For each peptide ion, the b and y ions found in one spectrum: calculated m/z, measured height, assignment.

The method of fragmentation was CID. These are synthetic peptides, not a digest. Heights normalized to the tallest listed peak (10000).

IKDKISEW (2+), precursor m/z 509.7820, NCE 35
205.097 ... 2100 [y1+], 242.186 ... 1200 [b2+], 243.158 ... 200 [b4++], 331.679 ... 300 [y5++],
334.140 ... 200 [y2+], 357.213 ... 700 [b3+], 407.737 ... 800 [b7++], 421.172 ... 600 [y3+],
453.240 ... 5498 [y7++], 485.308 ... 800 [b4+], 534.256 ... 200 [y4+], 598.392 ... 1200 [b5+],
662.351 ... 1100 [y5+], 685.424 ... 900 [b6+], 777.378 ... 10000 [y6+], 814.467 ... 3301 [b7+],
905.473 ... 900 [y7+]

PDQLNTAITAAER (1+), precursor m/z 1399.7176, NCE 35
731.405 ... 200 [y7+], 832.452 ... 300 [y8+], 946.495 ... 200 [y9+], 1059.579 ... 200 [y10+],
1187.638 ... 10000 [y11+], 1225.606 ... 200 [b12+], 1302.665 ... 200 [y12+]

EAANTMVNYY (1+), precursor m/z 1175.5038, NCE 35
487.215 ... 149 [b5+], 558.256 ... 298 [y4+], 618.255 ... 1045 [b6+], 689.296 ... 895 [y5+],
717.324 ... 2388 [b7+], 790.344 ... 597 [y6+], 831.367 ... 1940 [b8+], 904.387 ... 597 [y7+],
975.424 ... 597 [y8+], 994.430 ... 10000 [b9+]

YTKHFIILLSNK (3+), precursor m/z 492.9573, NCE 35
231.140 ... 300 [y4++], 261.156 ... 600 [y2+], 265.118 ... 800 [b2+], 265.640 ... 200 [b4++],
287.682 ... 500 [y5++], 339.174 ... 900 [b5++], 344.224 ... 900 [y6++], 348.188 ... 2500 [y3+],
393.213 ... 100 [b3+], 395.716 ... 10000 [b6++], 400.766 ... 300 [y7++], 452.258 ... 8101 [b7++],
461.272 ... 7100 [y4+], 474.300 ... 700 [y8++], 508.800 ... 4900 [b8++], 530.272 ... 600 [b4+],
542.829 ... 900 [y9++], 565.342 ... 2700 [b9++], 574.356 ... 8799 [y5+], 606.877 ... 1700 [y10++],
608.858 ... 500 [b10++], 657.401 ... 1600 [y11++], 665.880 ... 600 [b11++], 677.341 ... 1700 [b5+],
687.440 ... 10000 [y6+], 790.425 ... 2100 [b6+], 800.524 ... 700 [y7+], 903.509 ... 900 [b7+],
1016.593 ... 200 [b8+]

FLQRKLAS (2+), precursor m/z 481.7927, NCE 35
177.087 ... 400 [y2+], 261.160 ... 1500 [b2+], 290.171 ... 200 [y3+], 337.211 ... 100 [b5++],
351.716 ... 1500 [y6++], 389.218 ... 300 [b3+], 393.753 ... 7402 [b6++], 408.259 ... 1801 [y7++],
418.266 ... 400 [y4+], 429.271 ... 10000 [b7++], 545.319 ... 500 [b4+], 574.367 ... 800 [y5+],
673.414 ... 2100 [b5+], 702.426 ... 3201 [y6+], 786.498 ... 1400 [b6+], 815.510 ... 200 [y7+]

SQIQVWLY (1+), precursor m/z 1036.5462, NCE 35
457.241 ... 300 [b4+], 556.309 ... 2100 [b5+], 580.313 ... 100 [y4+], 708.372 ... 500 [y5+],
742.388 ... 3899 [b6+], 821.456 ... 400 [y6+], 855.472 ... 10000 [b7+]

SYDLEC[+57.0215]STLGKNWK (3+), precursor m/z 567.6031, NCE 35
224.121 ... 100 [y3++], 251.103 ... 600 [b2+], 366.130 ... 500 [b3+], 479.214 ... 100 [b4+],
547.277 ... 400 [y9++], 611.798 ... 600 [y10++], 668.340 ... 1400 [y11++], 725.853 ... 10000 [y12++],
807.385 ... 200 [y13++]

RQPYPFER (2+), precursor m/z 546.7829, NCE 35
175.119 ... 3132 [y1+], 285.167 ... 1718 [b2+], 304.162 ... 303 [y2+], 321.672 ... 202 [b5++],
382.220 ... 101 [b3+], 451.230 ... 303 [y3+], 459.727 ... 1010 [b7++], 642.336 ... 303 [b5+],
711.346 ... 303 [y5+], 789.404 ... 2727 [b6+], 808.399 ... 8081 [y6+], 918.447 ... 10000 [b7+],
936.457 ... 4749 [y7+]

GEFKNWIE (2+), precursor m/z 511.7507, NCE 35
148.060 ... 1357 [y1+], 187.071 ... 988 [b2+], 261.145 ... 1235 [y2+], 334.140 ... 494 [b3+],
381.682 ... 1111 [b6++], 418.719 ... 1852 [y6++], 438.224 ... 6172 [b7++], 447.224 ... 1235 [y3+],
462.235 ... 1482 [b4+], 483.240 ... 3704 [y7++], 561.267 ... 247 [y4+], 576.278 ... 123 [b5+],
689.362 ... 1235 [y5+], 762.357 ... 4075 [b6+], 836.430 ... 2839 [y6+], 875.441 ... 10000 [b7+]

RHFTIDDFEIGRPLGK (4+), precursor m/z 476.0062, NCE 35
147.113 ... 400 [y1+], 159.113 ... 100 [y3++], 204.134 ... 100 [y2+], 219.127 ... 100 [b5+++],
221.121 ... 600 [b3++], 247.497 ... 200 [y7+++], 271.645 ... 1500 [b4++], 285.690 ... 100 [y5++],
294.167 ... 1400 [b2+], 295.812 ... 100 [b7+++], 314.200 ... 1000 [y6++], 328.187 ... 600 [b5++],
339.534 ... 200 [y9+++], 344.835 ... 300 [b8+++], 370.742 ... 2200 [y7++], 377.877 ... 700 [y10+++],
385.701 ... 1200 [b6++], 387.849 ... 300 [b9+++], 414.271 ... 800 [y4+], 416.219 ... 400 [y11+++],
425.544 ... 200 [b10+++], 435.264 ... 900 [y8++], 441.236 ... 1000 [b3+], 443.214 ... 2500 [b7++],
444.551 ... 1400 [b11+++], 453.914 ... 1899 [y12+++], 487.596 ... 400 [y13+++], 496.585 ... 300 [b12+++],
508.798 ... 1899 [y9++], 516.749 ... 400 [b8++], 528.935 ... 300 [b13+++], 536.619 ... 1500 [y14+++],
542.283 ... 1700 [b4+], 566.311 ... 4099 [y10++], 570.372 ... 500 [y5+], 581.270 ... 1400 [b9++],
582.305 ... 600 [y15+++], 585.637 ... 500 [b15+++], 623.825 ... 10000 [y11++], 627.394 ... 1700 [y6+],
637.812 ... 300 [b10++], 655.367 ... 600 [b5+], 666.323 ... 800 [b11++], 680.367 ... 4700 [y12++],
730.891 ... 1600 [y13++], 740.478 ... 1000 [y7+], 744.373 ... 100 [b12++], 770.394 ... 100 [b6+],
804.425 ... 500 [y14++], 869.520 ... 100 [y8+], 885.421 ... 200 [b7+]

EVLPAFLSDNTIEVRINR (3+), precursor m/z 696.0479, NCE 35
229.118 ... 172 [b2+], 342.202 ... 345 [b3+], 615.333 ... 517 [y10++], 657.415 ... 172 [y5+],
658.849 ... 4137 [y11++], 715.392 ... 6035 [y12++], 788.926 ... 3274 [y13++], 824.444 ... 862 [y14++],
872.971 ... 10000 [y15++], 929.513 ... 1896 [y16++]

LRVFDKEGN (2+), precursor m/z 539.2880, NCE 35
190.082 ... 392 [y2+], 270.192 ... 1372 [b2+], 281.627 ... 392 [y5++], 319.125 ... 588 [y3+],
369.261 ... 784 [b3+], 380.229 ... 588 [b6++], 444.751 ... 5293 [b7++], 447.220 ... 3726 [y4+],
473.261 ... 3921 [b8++], 482.746 ... 8823 [y8++], 516.329 ... 2744 [b4+], 562.247 ... 784 [y5+],
631.356 ... 10000 [b5+], 709.315 ... 784 [y6+], 759.451 ... 4119 [b6+], 808.384 ... 1177 [y7+],
888.494 ... 1960 [b7+], 945.515 ... 196 [b8+]

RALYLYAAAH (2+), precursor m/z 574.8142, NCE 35
227.114 ... 700 [y2+], 228.146 ... 100 [b2+], 298.151 ... 400 [y3+], 341.230 ... 100 [b3+],
369.188 ... 1000 [y4+], 390.724 ... 300 [b6++], 426.242 ... 1500 [b7++], 461.761 ... 700 [b8++],
496.764 ... 600 [y9++], 497.279 ... 300 [b9++], 504.293 ... 400 [b4+], 532.251 ... 500 [y5+],
617.377 ... 700 [b5+], 645.336 ... 200 [y6+], 780.440 ... 1000 [b6+], 808.399 ... 100 [y7+],
851.477 ... 1400 [b7+], 921.483 ... 100 [y8+], 922.515 ... 2700 [b8+], 992.520 ... 200 [y9+],
993.552 ... 10000 [b9+]

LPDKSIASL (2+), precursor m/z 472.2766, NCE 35
211.144 ... 300 [b2+], 219.134 ... 1100 [y2+], 290.171 ... 200 [y3+], 406.729 ... 800 [b8++],
415.735 ... 10000 [y8++], 454.266 ... 400 [b4+], 618.382 ... 200 [y6+], 654.382 ... 600 [b6+],
725.419 ... 1899 [b7+], 733.409 ... 1400 [y7+], 812.451 ... 1000 [b8+], 830.462 ... 1500 [y8+]